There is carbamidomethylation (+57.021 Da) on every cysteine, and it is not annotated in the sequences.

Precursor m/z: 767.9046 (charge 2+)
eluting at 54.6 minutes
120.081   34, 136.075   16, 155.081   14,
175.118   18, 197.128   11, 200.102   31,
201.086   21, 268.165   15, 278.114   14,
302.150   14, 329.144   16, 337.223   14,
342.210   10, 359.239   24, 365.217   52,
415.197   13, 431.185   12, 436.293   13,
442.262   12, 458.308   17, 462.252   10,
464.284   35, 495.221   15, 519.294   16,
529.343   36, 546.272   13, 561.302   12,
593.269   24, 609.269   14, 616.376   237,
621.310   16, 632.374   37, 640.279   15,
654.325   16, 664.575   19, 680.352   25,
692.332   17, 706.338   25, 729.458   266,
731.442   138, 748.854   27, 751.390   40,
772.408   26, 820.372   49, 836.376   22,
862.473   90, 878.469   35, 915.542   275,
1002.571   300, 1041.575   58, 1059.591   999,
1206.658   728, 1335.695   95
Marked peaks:
- 175.118: y1 +R
- 359.239: y3 +AL
- 458.308: y4 +V
- 529.343: y5 +A
- 616.376: y6 +S
- 729.458: y7 +I
- 915.542: y8 +W
- 1002.571: y9 +S
- 1059.591: y10 +G
- 1206.658: y11 +F
- 1335.695: y12 +E
- 200.102: b3 +GAA
- 329.144: b4 +E
- 342.210: y3-NH3
- 1041.575: y10-H2O
- 201.086: internal AE
- 120.081: imm. F
Peptide candidates:
- GAAEFGSWISAVALR | 0.99
Modified residues: none
Formula: C70H107N19O20
Calculated monoisotopic mass: 1533.7940 Da
Precursor error: +0.4 ppm
Backbone bonds with an ion: 11 of 14
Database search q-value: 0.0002
Source protein: Uncharacterized protein (PPAR00522_LOCUS4017, A0A7S0US36)
Residues: 39-53
Order not shown by the fragments: G1-A3, A13-L14
Apparently also in the isolation window: VPPAVPGIM[Oxidation]FLSGGQSEMEATLNLNSM[Oxidation]NK (4+, m/z 766.88): b2 197.128, b4 365.217, b5 464.284, y4 495.221, b8 731.442

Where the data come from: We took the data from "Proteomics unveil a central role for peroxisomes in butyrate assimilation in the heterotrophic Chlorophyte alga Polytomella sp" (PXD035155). The sample material stems from Polytomella sp. SAG 198.80. Protein digestion was performed with trypsin. Source instrument: Q Exactive HF.